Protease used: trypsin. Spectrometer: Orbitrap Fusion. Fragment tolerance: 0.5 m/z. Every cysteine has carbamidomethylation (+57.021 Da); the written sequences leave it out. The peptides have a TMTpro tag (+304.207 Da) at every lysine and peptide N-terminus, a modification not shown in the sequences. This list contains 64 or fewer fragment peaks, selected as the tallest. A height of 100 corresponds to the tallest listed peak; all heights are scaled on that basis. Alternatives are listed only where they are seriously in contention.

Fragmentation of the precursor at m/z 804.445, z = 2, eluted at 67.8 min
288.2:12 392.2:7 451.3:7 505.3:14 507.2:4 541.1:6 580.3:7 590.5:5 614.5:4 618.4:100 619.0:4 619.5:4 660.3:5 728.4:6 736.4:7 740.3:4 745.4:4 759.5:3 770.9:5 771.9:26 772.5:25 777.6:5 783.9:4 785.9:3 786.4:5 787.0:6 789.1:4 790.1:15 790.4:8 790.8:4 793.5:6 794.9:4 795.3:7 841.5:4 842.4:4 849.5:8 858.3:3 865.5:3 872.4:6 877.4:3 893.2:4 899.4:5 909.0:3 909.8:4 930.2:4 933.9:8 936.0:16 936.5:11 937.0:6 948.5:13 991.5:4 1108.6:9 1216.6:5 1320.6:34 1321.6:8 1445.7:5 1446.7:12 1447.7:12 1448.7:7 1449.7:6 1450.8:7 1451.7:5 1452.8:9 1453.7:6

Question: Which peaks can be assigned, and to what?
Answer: {"y2": 288.2, "y5": 660.3, "y6": 759.5, "y7": 872.4, "y11": 1216.6, "b1": 392.2, "b3": 580.3, "b5": 736.4, "b6": 849.5, "b7": 948.5, "b8": 1108.6, "b10": 1320.6, "b10 iso1": 1321.6}

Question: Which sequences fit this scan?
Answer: STSGVLVCPDLR (99%)